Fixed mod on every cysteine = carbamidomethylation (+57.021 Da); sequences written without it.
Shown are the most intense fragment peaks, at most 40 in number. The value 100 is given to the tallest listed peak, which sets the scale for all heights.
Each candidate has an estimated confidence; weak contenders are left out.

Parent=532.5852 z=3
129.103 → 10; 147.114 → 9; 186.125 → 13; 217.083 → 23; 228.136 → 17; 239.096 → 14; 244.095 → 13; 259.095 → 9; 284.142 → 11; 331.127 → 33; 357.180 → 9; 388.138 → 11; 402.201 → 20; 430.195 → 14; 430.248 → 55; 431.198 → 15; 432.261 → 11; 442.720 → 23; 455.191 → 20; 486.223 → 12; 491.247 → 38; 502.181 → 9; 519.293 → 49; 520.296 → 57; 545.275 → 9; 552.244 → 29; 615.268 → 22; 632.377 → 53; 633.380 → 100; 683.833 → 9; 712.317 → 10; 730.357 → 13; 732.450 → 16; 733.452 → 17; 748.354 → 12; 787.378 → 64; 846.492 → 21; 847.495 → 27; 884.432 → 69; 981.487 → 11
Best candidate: LNEEEPPGGQDPWK
Confidence in the match: 99%
Also possible: n/a
PTMs: none
Chemical formula: C70H102N18O25
Monoisotopic mass: 1594.7264 Da
Share of listed intensity explained: 45%
From protein: E3 ubiquitin-protein ligase RNF26 (RNF26, Q9BY78)
Residues the ladder does not order: L1-N2, G9-Q10, P12-W13
Peak labels:
  129.103 y(1)-18
  147.114 y(1)
  228.136 b(2)
  357.180 b(3)
  388.138 internal EEE
  430.248 y(3)
  442.720 y(8)^2
  455.191 internal PGGQD
  486.223 b(4)
  491.247 y(9)^2
  502.181 internal NEEE
  545.275 y(4)
  552.244 internal PPGGQD
  615.268 b(5)
  712.317 b(6)
  730.357 y(6)
  787.378 y(7)
  884.432 y(8)
  981.487 y(9)

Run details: Organism(s): Homo sapiens. Protease: trypsin. Ion dissociation was performed by HCD.